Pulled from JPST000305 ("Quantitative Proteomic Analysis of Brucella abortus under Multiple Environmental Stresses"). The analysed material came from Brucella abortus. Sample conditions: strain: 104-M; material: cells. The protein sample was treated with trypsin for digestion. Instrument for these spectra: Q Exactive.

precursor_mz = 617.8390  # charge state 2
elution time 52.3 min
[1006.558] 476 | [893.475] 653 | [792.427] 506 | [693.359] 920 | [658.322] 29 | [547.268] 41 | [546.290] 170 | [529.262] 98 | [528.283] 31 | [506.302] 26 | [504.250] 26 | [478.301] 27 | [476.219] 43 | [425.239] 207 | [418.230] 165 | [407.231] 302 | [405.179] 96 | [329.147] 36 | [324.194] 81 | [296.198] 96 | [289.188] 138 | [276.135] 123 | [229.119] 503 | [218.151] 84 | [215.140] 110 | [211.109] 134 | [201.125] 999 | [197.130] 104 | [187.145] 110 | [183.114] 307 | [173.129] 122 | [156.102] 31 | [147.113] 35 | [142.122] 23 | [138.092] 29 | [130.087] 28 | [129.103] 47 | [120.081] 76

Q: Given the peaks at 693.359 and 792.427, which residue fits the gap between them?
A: Between the peaks lies a gap of 99.068, matching valine (V), for which the residue mass is 99.068.

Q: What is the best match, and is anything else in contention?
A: EVLTVFQEAAK
ID confidence: 0.99

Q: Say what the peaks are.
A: 120.08 (imm(F)), 129.10 (y1-H2O), 130.09 (y1-NH3), 147.11 (y1), 187.15 (int. LT-CO), 197.13 (int. LT-H2O), 201.13 (a2), 211.11 (b2-H2O), 215.14 (int. LT), 218.15 (y2), 229.12 (b2), 276.14 (int. FQ), 289.19 (y3), 324.19 (b3-H2O), 329.15 (int. QEA), 405.18 (int. FQE), 418.23 (y4), 425.24 (b4-H2O), 476.22 (int. FQEA), 504.25 (int. VFQE), 528.28 (y5-H2O), 529.26 (y5-NH3), 546.29 (y5), 693.36 (y6), 792.43 (y7), 893.48 (y8), 1006.56 (y9)